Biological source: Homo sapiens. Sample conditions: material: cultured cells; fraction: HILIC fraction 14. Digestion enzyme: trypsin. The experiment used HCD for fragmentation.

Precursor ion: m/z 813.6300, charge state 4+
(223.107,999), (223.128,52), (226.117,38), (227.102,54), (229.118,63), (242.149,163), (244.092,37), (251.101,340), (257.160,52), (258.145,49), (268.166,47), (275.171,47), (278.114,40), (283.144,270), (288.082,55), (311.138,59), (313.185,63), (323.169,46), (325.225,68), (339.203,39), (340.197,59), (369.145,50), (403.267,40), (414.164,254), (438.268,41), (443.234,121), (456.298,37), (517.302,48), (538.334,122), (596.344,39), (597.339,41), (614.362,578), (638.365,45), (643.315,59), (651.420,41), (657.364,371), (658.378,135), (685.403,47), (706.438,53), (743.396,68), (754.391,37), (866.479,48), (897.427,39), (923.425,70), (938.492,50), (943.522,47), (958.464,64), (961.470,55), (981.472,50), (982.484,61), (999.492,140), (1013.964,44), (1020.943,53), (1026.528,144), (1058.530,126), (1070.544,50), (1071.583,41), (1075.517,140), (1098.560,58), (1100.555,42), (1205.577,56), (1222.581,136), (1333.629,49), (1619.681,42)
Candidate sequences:
  SYYFPVKNVIDGDLC(cam)EQ(deam)FNSMEPNKQK: 90%
  SYYFPVKNVIDGDLC(cam)EQFNSMEPNKQK as its M+1 isotope: 5%
A deamidated peptide is hard to tell from a heavier isotope of the unmodified one.
Formula: C144H215N35O47S2 | Calculated monoisotopic mass: 3250.4951 Da | Precursor mass error: -1.3 ppm | Backbone bonds with an ion: 14 of 26 | Protein: Splicing factor 3B subunit 3 (SF3B3, Q15393) | Residues: 1165-1191 | Observed mass: 3250.491 Da
Ion assignments, assuming the first: 223.107 (a2), 227.102 (internal EP), 229.118 (internal ID), 251.101 (b2), 257.160 (y2-H2O), 258.145 (y2-NH3), 275.171 (y2), 283.144 (internal YF-CO), 288.082 (internal DGD), 311.138 (internal YF), 325.225 (internal PVK), 340.197 (internal PNK), 403.267 (y3), 414.164 (b3), 443.234 (b7^2), 517.302 (y4), 538.334 (internal PVKNV), 597.339 (y5-NH3), 614.362 (y5), 651.420 (internal PVKNVI), 743.396 (y6), 961.470 (y8), 981.472 (b8-H2O), 999.492 (b8), 1020.943 (y17^2), 1075.517 (y9), 1098.560 (b9), 1205.577 (y10-NH3), 1222.581 (y10), 1333.629 (y11-H2O)